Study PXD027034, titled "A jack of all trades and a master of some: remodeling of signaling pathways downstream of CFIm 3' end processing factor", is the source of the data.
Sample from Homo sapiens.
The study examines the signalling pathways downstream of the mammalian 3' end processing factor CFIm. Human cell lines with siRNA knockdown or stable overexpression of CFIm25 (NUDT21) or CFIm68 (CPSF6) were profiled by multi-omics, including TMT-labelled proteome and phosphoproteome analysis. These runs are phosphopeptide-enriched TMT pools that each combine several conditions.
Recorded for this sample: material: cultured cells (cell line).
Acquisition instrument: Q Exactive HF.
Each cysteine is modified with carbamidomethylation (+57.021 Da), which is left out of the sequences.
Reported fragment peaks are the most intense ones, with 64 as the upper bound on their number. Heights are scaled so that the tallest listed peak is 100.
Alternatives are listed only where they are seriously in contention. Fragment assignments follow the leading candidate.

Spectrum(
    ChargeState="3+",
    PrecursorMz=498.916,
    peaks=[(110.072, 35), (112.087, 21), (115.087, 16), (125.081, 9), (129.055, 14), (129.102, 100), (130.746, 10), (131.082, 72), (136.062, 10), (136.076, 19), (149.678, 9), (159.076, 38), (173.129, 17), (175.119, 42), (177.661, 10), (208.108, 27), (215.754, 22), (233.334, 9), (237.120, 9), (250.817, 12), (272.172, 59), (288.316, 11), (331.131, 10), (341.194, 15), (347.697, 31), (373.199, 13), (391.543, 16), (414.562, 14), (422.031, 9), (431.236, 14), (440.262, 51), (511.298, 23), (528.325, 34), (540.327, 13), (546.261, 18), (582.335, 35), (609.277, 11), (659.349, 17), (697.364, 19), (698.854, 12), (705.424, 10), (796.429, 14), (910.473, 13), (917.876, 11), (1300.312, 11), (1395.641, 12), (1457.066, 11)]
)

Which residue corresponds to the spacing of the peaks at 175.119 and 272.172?
For a gap of 97.053, the match is proline (P), with residue mass 97.053.

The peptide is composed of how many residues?
14 residues in total.

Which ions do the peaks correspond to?
imm R-NH3	112.087
a2	131.082
b2	159.076
y1	175.119
y2	272.172
b4-H2O	341.194
y4-H3PO4	440.262
y5-H3PO4	511.298
y6-H3PO4	582.335
y5	609.277
y7-H3PO4	697.364
y8-H3PO4	796.429
y9-H3PO4	910.473

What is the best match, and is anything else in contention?
SASLKNVDAAVS(ph)PR
Confidence: 99%
Not ruled out: nothing close

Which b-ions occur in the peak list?
b2.